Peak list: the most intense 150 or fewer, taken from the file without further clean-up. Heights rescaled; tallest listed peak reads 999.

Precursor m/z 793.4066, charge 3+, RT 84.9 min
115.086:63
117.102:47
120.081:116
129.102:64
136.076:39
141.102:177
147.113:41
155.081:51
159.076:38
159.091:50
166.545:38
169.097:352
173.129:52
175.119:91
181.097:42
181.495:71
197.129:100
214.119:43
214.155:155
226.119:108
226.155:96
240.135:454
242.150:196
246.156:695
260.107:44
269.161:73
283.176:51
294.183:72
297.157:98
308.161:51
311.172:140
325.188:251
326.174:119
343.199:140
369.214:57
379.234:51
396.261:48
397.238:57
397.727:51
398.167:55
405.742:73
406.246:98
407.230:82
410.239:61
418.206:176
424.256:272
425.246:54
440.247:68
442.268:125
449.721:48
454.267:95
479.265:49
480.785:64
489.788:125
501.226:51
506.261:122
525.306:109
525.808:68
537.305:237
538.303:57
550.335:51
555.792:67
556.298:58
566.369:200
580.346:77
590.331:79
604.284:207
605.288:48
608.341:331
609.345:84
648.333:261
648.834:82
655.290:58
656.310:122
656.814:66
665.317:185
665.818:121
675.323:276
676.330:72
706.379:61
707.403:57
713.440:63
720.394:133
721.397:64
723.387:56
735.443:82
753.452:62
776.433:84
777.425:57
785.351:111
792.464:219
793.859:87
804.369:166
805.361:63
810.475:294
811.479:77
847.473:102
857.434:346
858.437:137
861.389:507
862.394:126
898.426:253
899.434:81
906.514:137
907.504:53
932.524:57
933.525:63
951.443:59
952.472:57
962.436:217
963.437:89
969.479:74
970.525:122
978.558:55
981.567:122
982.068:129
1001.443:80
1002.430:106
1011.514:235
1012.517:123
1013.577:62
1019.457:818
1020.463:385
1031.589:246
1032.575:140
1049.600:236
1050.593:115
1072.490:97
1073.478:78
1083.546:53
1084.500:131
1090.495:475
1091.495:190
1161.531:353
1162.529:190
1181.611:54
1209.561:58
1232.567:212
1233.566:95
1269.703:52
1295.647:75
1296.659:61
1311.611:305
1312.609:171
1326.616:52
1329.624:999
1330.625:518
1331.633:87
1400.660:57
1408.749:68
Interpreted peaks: 175.119 (y1 +R) | 246.156 (y2 +A) | 181.097 (y3++ +D) | 418.206 (y4 +G) | 604.284 (y5 +W) | 675.323 (y6 +A) | 804.369 (y7 +E) | 861.389 (y8 +G) | 962.436 (y9 +T) | 1019.457 (y10 +G) | 1090.495 (y11 +A) | 1161.531 (y12 +A) | 1232.567 (y13 +A) | 1329.624 (y14 +P) | 665.317 (y14++) | 1400.660 (y15 +A) | 242.150 (b2 +QL) | 343.199 (b3 +T) | 442.268 (b4 +V) | 753.452 (b7 +PTL) | 810.475 (b8 +G) | 978.558 (b10 +PA) | 1049.600 (b11 +A) | 1001.443 (y10-H2O) | 1002.430 (y10-NH3) | 501.226 (y10-H2O++) | 1072.490 (y11-H2O) | 1311.611 (y14-H2O) | 656.310 (y14-H2O++) | 325.188 (b3-H2O) | 326.174 (b3-NH3) | 424.256 (b4-H2O) | 735.443 (b7-H2O) | 1031.589 (b11-H2O) | 1032.575 (b11-NH3) | 214.155 (a2) | 141.102 (internal PA-CO) | 155.081 (internal GP) | 159.076 (internal GT) | 169.097 (internal PA) | 197.129 (internal VP) | 214.119 (internal AAA) | 226.119 (internal GPA) | 240.135 (internal PAA) | 297.157 (internal GPAA) | 311.172 (internal AAPA) | 369.214 (internal PTLG) | 479.265 (internal PAAPAA) | 537.305 (internal PTLGPA) | 159.091 (W immonium) | 605.288 (y5 13C) | 656.814 (y14-H2O++ 13C) | 665.818 (y14++ 13C) | 676.330 (y6 13C) | 811.479 (b8 13C) | 862.394 (y8 13C) | 963.437 (y9 13C) | 1020.463 (y10 13C) | 1091.495 (y11 13C) | 1162.529 (y12 13C) | 1233.566 (y13 13C) | 1312.609 (y14-H2O 13C) | 1330.625 (y14 13C) | 1331.633 (y14 13C2)
Peptide call: QLTVPTLGPAAPAAAGTGEAWGDAR 0.99
Modified residues: none; Formula: C104H164N30O34; Monoisotopic mass: 2377.2026 Da; Error: -2.0 ppm; Intensity explained: 62%; Bond coverage: 20 of 24; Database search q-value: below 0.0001; Source protein: Uncharacterized protein (TGME49_230340, S8GB40); Organism: Toxoplasma gondii; Stretches of unproven order: Q1-L2, P5-L7, P9-A10
Further peaks fit a co-eluting peptide: RPTDEDAILVNAILPQM(ox)PNVR, charge 3, m/z 793.42; its peaks: 857.434 (y7) | 898.426 (b8) | 1011.514 (b9) | 1408.749 (b13)

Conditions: Organism of origin: Toxoplasma gondii ME49. The sample: strain: ME49; extract: in-gel tryptic digest. Peptides were generated by digestion with trypsin. The spectra were recorded on Orbitrap Eclipse.